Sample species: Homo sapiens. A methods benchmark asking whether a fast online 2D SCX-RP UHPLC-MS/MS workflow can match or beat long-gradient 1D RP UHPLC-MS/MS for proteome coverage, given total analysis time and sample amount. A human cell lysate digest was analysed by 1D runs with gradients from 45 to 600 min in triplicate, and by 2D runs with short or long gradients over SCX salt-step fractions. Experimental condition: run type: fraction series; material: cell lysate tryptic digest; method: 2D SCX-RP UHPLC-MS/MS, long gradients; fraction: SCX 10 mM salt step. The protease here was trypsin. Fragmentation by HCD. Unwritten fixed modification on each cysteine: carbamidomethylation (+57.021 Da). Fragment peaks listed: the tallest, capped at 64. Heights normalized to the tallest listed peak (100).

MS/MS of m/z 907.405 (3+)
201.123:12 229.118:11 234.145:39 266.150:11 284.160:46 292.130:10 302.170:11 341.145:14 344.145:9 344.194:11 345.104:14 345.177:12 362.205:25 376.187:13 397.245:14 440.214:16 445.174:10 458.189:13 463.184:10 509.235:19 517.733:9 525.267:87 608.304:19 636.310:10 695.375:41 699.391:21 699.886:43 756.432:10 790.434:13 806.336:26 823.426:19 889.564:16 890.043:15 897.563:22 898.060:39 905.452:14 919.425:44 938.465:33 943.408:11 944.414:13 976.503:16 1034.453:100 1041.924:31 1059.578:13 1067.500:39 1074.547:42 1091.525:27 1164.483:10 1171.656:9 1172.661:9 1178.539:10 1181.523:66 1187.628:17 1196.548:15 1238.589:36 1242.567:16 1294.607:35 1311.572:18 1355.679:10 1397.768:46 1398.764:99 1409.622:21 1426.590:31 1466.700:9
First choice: [Carbamyl]-EAQRDYLDFLDDEEDQGIYQSK (very strong)
Modified residues: carbamylation on the N-terminus | Monoisotopic mass: 2719.1885 Da | Share of listed intensity explained: 50% | Taxon: Homo sapiens | Precursor neutral mass: 2719.193 Da
Assigned peaks: 201.123 -> int LD-CO, 229.118 -> int LD, 234.145 -> y2, 292.130 -> int YQ, 344.145 -> int LDD, 344.194 -> y3-H2O, 345.177 -> y3-NH3, 362.205 -> y3, 376.187 -> int LDF, 517.733 -> b8++, 525.267 -> y4, 695.375 -> y6, 806.336 -> b6, 823.426 -> y7, 919.425 -> b7, 938.465 -> y8, 1034.453 -> b8, 1041.924 -> b17++, 1067.500 -> y9, 1164.483 -> b9-NH3, 1178.539 -> y10-H2O, 1181.523 -> b9, 1196.548 -> y10, 1294.607 -> b10, 1311.572 -> y11, 1409.622 -> b11, 1426.590 -> y12